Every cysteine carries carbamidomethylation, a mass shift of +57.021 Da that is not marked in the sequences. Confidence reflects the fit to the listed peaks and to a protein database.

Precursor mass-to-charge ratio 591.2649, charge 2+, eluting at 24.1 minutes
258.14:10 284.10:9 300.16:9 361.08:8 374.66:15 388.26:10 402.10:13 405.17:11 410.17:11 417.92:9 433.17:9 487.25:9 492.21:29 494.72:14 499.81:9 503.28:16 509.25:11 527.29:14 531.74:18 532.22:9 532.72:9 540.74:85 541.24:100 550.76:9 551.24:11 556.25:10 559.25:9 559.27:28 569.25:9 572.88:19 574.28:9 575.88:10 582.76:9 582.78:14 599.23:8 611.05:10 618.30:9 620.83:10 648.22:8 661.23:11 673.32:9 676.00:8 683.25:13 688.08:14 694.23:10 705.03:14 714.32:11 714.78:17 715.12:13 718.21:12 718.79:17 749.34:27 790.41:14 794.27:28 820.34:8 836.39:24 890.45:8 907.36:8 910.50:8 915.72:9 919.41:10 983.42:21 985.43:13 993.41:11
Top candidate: TPM(ox)SMDDLQK
Confidence in the match: secure
Formula: C47H80N12O19S2; Theoretical neutral mass: 1180.5104 Da; Bonds covered: 8 of 9; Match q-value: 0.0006; Protein: pyruvate, phosphate dikinase (NEF87_001511, A0ABY6HRP1); Protein positions: 291-300; Neutral mass: 1180.515 Da; Residues the ladder does not order: Q9-K10
Matched peaks: y2-NH3 (258.14), y3 (388.26), b4 (433.17), y8^2+ (492.21), y4 (503.28), y9-H2O^2+ (531.74), y9-NH3^2+ (532.22), y9^2+ (540.74), y9^2+ isotope (541.24), precursor-CH4SO^2+ (559.27), precursor-NH3^2+ (582.76), y5 (618.30), b6-H2O (661.23), y6 (749.34), b7 (794.27), y7 (836.39), b8 (907.36), y8-CH4SO (919.41), y8 (983.42)

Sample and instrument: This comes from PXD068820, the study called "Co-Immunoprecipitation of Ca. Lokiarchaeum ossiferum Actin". The sample was taken from Candidatus Lokiarchaeum ossiferum. Sample conditions: material: formaldehyde-crosslinked cell lysate; treatment: anti-Lokiactin antibody pull-down; extract: immunoprecipitation, on-bead digest. For digestion, trypsin was used. The measurements were made on timsTOF HT.